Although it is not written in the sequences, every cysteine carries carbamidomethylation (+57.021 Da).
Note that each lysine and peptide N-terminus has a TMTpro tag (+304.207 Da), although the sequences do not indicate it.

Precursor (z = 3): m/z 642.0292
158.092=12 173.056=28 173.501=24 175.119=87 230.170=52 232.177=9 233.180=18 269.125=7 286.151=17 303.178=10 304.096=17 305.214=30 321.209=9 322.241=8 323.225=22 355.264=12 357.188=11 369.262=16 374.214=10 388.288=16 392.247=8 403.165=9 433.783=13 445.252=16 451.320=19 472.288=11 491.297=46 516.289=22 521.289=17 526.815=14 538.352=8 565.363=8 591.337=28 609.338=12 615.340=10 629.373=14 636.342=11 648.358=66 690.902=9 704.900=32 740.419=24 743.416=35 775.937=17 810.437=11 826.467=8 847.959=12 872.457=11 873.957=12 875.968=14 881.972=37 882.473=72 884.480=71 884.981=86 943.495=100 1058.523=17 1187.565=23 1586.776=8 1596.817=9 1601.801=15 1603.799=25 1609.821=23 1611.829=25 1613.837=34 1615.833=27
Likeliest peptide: KEDAENLAAAQR
Conf.: 99%
Mods: only the fixed ones
Chemical formula: C69[13C]14H140N20[15N]4O27
Calculated mass: 1923.0671 Da
Mass error: -0.7 ppm
Intensity explained: 45%
Order not shown by the fragments: none
What each peak is: {"y1 +R": 175.119, "y2 +Q": 303.178, "y3 +A": 374.214, "y4 +A": 445.252, "y5 +A": 516.289, "y6 +L": 629.373, "y7 +N": 743.416, "y8 +E": 872.457, "y9 +A": 943.495, "y10 +D": 1058.523, "y11 +E": 1187.565, "b1++ +K": 369.262, "b2++ +E": 433.783, "b3++ +D": 491.297, "b4++ +A": 526.815, "b5++ +E": 591.337, "b6++ +N": 648.358, "b7++ +L": 704.900, "b8++ +A": 740.419, "b9++ +A": 775.937, "y1-NH3": 158.092, "y2-NH3": 286.151, "y3-NH3": 357.188, "whole tag": 305.214}

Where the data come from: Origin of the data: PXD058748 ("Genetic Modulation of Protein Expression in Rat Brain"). Species of origin: Rattus norvegicus. Conditions of this sample: material: whole brain. Proteolysis: trypsin. MS/MS on Orbitrap Fusion, fragmentation by HCD.